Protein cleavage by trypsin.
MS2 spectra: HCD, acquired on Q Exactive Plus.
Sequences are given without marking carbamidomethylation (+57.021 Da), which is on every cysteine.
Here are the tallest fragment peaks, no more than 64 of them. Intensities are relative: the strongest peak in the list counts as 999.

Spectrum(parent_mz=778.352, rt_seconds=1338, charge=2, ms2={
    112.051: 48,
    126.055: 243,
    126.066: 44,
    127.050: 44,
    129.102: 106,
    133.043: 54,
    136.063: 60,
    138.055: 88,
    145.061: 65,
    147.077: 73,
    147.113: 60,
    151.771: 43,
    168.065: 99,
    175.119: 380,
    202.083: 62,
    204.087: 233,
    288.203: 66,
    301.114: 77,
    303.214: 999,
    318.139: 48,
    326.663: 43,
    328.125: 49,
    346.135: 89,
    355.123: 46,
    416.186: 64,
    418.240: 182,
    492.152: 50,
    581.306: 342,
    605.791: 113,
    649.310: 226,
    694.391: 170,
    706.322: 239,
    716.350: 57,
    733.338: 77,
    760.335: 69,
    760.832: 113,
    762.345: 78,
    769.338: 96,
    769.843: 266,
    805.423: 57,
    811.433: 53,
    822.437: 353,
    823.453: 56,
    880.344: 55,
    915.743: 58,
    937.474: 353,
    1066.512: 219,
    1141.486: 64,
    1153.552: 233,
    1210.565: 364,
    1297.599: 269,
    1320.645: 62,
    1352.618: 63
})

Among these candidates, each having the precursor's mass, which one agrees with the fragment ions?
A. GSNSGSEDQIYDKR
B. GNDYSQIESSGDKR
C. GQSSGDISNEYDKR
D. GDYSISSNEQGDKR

Which one? A, GSNSGSEDQIYDKR. Counting the matched b and y ions gives 16 for A, 3 for B, 4 for C and 3 for D.

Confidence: confident
What each peak is: 175.119 y1, 303.214 y2, 418.240 y3, 581.306 y4, 694.391 y5, 822.437 y6, 937.474 y7, 1066.512 y8, 1153.552 y9, 1210.565 y10, 605.791 y10^2+, 1297.599 y11, 649.310 y11^2+, 706.322 y12^2+, 145.061 b2, 346.135 b4, 805.423 y6-NH3, 127.050 b2-H2O, 328.125 b4-H2O, 318.139 a4, 769.338 prec-H2O^2+, 769.843 prec-NH3^2+, 202.083 SN internal